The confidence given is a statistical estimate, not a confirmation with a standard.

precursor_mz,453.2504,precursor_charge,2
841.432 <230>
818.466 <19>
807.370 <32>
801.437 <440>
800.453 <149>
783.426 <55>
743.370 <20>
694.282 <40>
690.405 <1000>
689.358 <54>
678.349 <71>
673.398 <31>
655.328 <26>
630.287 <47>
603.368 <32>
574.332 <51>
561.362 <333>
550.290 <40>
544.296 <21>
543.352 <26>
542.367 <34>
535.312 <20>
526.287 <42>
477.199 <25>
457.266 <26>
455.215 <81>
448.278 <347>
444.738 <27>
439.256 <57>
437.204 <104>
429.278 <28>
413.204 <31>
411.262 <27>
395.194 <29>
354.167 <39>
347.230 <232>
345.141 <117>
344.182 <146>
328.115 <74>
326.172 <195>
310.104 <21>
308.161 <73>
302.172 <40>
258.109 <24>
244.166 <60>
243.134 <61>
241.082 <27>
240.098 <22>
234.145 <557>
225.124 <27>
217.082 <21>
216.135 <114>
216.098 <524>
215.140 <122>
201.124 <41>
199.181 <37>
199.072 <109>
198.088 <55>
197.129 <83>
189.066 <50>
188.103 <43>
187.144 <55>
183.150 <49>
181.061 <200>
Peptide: SQELTISK
Confidence in the match: confident
Monoisotopic mass: 904.4866 Da; Mass error: -0.3 ppm; Bonds covered: 6 of 7; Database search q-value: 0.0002; Protein: Kelch repeat-containing protein 1 (KEL1, P38853); Position in protein: 997-1004; Neutral mass: 904.486 Da; Order taken from the database: S7-K8
Peaks accounted for: 690.405 [y6], 234.145 [y2], 216.098 [b2], 801.437 [y7-17], 448.278 [y4], 561.362 [y5], 347.230 [y3], 326.172 [internal ELT-18], 800.453 [y7-18], 344.182 [internal ELT], 215.140 [internal LT], 345.141 [b3], 216.135 [y2-18], 199.072 [b2-17], 197.129 [internal LT-18], 328.115 [b3-17], 243.134 [internal EL], 187.144 [internal LT-28], 198.088 [b2-18], 188.103 [a2], 201.124 [internal IS], 302.172 [internal TIS], 225.124 [internal EL-18], 444.738 [precursor-17^2], 457.266 [internal ELTI], 655.328 [b6-17], 543.352 [y5-18], 258.109 [internal QE], 240.098 [internal QE-18], 818.466 [y7]

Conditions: Species sampled: Saccharomyces cerevisiae. Enzyme used for proteolysis: trypsin. Data acquired on Orbitrap Fusion Lumos. Where isotope peaks gave a fragment's charge, it was converted to its singly charged m/z.